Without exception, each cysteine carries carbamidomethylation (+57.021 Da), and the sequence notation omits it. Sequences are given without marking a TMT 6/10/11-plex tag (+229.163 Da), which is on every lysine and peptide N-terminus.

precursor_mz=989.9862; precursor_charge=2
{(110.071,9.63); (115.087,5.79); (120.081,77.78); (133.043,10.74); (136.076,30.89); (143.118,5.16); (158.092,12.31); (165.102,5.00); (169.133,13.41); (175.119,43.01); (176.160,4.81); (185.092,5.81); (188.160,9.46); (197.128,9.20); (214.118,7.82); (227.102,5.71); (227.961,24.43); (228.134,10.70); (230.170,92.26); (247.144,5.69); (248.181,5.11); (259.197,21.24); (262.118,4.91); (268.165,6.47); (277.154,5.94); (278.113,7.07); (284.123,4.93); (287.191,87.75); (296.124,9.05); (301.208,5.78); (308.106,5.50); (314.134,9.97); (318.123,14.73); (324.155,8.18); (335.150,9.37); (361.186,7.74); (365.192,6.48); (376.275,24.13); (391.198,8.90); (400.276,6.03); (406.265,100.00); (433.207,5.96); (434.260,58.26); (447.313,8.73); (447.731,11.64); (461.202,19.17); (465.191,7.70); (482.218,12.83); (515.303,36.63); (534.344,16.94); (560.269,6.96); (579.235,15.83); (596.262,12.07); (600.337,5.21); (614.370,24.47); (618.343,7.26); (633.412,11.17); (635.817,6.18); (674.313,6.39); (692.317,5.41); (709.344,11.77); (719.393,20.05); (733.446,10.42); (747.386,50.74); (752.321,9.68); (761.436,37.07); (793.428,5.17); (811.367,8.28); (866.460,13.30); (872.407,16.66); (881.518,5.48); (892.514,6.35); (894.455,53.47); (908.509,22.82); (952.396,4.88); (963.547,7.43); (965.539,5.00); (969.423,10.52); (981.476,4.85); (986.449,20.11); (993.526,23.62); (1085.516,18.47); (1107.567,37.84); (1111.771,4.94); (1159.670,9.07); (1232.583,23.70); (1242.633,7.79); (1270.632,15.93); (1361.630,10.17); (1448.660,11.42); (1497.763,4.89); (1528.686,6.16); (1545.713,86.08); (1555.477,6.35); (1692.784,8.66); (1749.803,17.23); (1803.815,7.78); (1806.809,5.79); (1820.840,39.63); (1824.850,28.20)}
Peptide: GFPSEFVNYLNFCR
Confidence: 99%
Mods: only the fixed ones
Molecular formula: C89[13C]4H132N21[15N]O24S
Calculated mass: 1977.9610 Da
Error: -1.6 ppm
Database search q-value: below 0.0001
Protein match: Discs overgrown protein kinase (dco, O76324)
Residues: 243-256
Organism: Drosophila melanogaster
Measured neutral mass: 1977.958 Da
Assignments:
ion	m/z
y1+	175.119
y2+	335.150
y3+	482.218
y4+	596.262
y5+	709.344
y6+	872.407
y7+	986.449
y8+	1085.516
y9+	1232.583
y10+	1361.630
y11+	1448.660
y12+	1545.713
y13+	1692.784
b1+	287.191
b2+	434.260
b4+	618.343
b5+	747.386
b6+	894.455
b7+	993.526
b8+	1107.567
b9+	1270.632
b11+	1497.763
y1-NH3+	158.092
y2-NH3+	318.123
y3-NH3+	465.191
y4-NH3+	579.235
y5-NH3+	692.317
y7-NH3+	969.423
y12-NH3+	1528.686
b4-H2O+	600.337
a1+	259.197
a2+	406.265
a5+	719.393
a6+	866.460
a9+	1242.633
p-NH3++	981.476
PS internal	185.092
VN internal	214.118
LN internal	228.134
FV internal	247.144
NF internal	262.118
YL internal	277.154
NY internal	278.113
PSE-H2O internal	296.124
FC internal	308.106
PSE internal	314.134
FVN internal	361.186
NYL internal	391.198
FPSE internal	461.202
PSEFV internal	560.269
PSEFVN internal	674.313
Imm-F	120.081
Imm-C(cam)	133.043
Imm-Y	136.076
tag ion	230.170

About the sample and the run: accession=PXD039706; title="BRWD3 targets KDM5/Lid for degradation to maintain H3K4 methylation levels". Taxon: Drosophila melanogaster. Sample conditions: material: embryos; time: 18-24 h after egg laying; extract: anti-HA immunoprecipitation; mixed conditions: BRWD3-HA IP and Oregon-R control IP, 3 replicates each. Proteins were cut into peptides with trypsin. Note that the data were acquired on Orbitrap Fusion with HCD fragmentation.